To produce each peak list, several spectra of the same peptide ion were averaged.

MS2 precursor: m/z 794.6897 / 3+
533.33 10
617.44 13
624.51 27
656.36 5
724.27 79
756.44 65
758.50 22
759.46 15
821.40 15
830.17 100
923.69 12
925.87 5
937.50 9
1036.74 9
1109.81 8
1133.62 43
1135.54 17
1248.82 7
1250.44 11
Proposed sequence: HS(ph)SSNMPSLNNPNQFNSVSLK
Confidence: very low, 30%
Competing matches: HSSS(ph)NMPSLNNPNQFNSVSLK (very low, 30%); HSS(ph)SNMPSLNNPNQFNSVSLK (very low, 30%)
Labelled peaks, assuming the first:
y5	533.33
y9	1036.74
y10 +P	1133.62
y11 2+ +N	624.51
y15 2+	830.17
b6	724.27
b7 +P	821.40
b10 +SLN	1135.54
b12-H3PO4	1248.82
b20-H2O 2+	1109.81

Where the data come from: Taxonomy: Plasmodium falciparum. Fragmentation used: CID. Fragment masses are of low resolution, good to about 0.5 m/z.